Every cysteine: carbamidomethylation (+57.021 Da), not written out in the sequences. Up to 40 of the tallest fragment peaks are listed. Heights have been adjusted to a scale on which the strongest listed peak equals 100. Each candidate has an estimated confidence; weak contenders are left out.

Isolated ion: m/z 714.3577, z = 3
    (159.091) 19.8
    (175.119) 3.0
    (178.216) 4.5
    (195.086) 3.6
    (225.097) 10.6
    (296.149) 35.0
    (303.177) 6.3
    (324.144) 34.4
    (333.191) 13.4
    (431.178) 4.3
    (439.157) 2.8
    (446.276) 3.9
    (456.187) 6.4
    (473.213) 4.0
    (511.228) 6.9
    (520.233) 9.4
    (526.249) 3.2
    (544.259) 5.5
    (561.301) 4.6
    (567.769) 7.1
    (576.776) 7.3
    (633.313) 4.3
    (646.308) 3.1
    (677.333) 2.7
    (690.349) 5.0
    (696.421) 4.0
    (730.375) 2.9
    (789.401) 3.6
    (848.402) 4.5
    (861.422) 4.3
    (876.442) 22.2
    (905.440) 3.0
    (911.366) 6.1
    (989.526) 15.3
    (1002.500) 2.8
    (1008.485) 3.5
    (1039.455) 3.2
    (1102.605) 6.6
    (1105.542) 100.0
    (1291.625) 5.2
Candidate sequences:
#1 HSTFHGEDKLISVEDLWK	99%
Formula: C97H145N25O30
Calculated mass: 2140.0589 Da
Precursor mass error: -3.6 ppm
Organism: Homo sapiens
Annotation:
    (159.091) 19.8 Imm-W
    (175.119) 3.0 unassigned
    (178.216) 4.5 unassigned
    (195.086) 3.6 int(HG)
    (225.097) 10.6 b2
    (296.149) 35.0 unassigned
    (303.177) 6.3 unassigned
    (324.144) 34.4 unassigned
    (333.191) 13.4 y2
    (431.178) 4.3 int(SVED)
    (439.157) 2.8 int(HGED)
    (446.276) 3.9 y3
    (456.187) 6.4 b8(2+)
    (473.213) 4.0 b4
    (511.228) 6.9 b9-H2O(2+)
    (520.233) 9.4 b9(2+)
    (526.249) 3.2 unassigned
    (544.259) 5.5 unassigned
    (561.301) 4.6 y4
    (567.769) 7.1 b10-H2O(2+)
    (576.776) 7.3 b10(2+)
    (633.313) 4.3 b11(2+)
    (646.308) 3.1 unassigned
    (677.333) 2.7 unassigned
    (690.349) 5.0 y5
    (696.421) 4.0 unassigned
    (730.375) 2.9 unassigned
    (789.401) 3.6 y6
    (848.402) 4.5 b15(2+)
    (861.422) 4.3 unassigned
    (876.442) 22.2 y7
    (905.440) 3.0 unassigned
    (911.366) 6.1 b8
    (989.526) 15.3 y8
    (1002.500) 2.8 y17(2+)
    (1008.485) 3.5 unassigned
    (1039.455) 3.2 b9
    (1102.605) 6.6 y9
    (1105.542) 100.0 unassigned
    (1291.625) 5.2 unassigned

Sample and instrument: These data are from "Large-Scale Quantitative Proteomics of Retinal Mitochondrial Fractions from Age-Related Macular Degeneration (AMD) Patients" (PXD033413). Organism(s): Homo sapiens. Sample conditions: material: retinal pigment epithelium, organelle-enriched fraction; clinical group: no AMD (Minnesota Grading System stage 1). Enzyme used for proteolysis: trypsin. Run on Orbitrap Fusion Lumos.